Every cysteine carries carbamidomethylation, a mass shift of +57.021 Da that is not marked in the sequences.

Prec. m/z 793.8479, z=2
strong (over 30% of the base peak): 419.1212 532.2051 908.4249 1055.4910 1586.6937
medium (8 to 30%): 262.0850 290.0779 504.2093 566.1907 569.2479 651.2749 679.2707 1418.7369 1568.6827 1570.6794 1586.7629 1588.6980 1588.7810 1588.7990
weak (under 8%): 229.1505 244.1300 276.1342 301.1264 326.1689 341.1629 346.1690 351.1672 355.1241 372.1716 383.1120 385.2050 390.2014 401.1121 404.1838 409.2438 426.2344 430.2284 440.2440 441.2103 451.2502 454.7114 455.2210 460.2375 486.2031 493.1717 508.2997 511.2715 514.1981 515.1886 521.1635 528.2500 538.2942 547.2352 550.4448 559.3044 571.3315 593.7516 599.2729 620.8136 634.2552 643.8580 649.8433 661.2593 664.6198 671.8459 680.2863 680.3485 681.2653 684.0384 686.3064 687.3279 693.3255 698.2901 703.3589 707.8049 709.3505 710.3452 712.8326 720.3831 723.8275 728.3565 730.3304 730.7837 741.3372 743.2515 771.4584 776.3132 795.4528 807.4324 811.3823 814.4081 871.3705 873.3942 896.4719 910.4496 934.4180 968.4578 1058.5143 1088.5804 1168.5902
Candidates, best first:
  CEEIFPLESCFR, 99%
Modifications: only the fixed ones
Monoisotopic mass: 1585.6905 Da
Precursor mass error: -5.8 ppm
Share of listed intensity explained: 60%
Bond coverage: 7 of 11
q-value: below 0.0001
Source protein: Uncharacterized protein (Amuc_1843, B2UN49)
Protein's organism: Akkermansia muciniphila
Precursor neutral mass: 1585.681 Da
Residues whose order the peaks leave open: C1-E2, S9-R12
Ion assignments:
a2+ 262.09
b2+ 290.08
internal EEI 372.17
internal EIF 390.20
b3-H2O+ 401.11
b3+ 419.12
y7++ 454.71
a4+ 504.21
b4-H2O+ 514.20
y8++ 528.25
b4+ 532.21
y4+ 569.25
a5+ 651.27
b5-H2O+ 661.26
b5+ 679.27
y5-H2O+ 680.29
y5-NH3+ 681.27
y5+ 698.29
y6+ 811.38
y7+ 908.42
y8+ 1055.49
parent+ 1586.69

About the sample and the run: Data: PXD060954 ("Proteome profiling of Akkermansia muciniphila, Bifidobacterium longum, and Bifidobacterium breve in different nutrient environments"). Derived from Akkermansia muciniphila ATCC BAA-835. Sample conditions: strain: ATCC BAA-835; treatment: monoculture; medium: BHI base medium; material: cell pellet; time: 24 h. Digest: trypsin. Instrument = timsTOF Pro.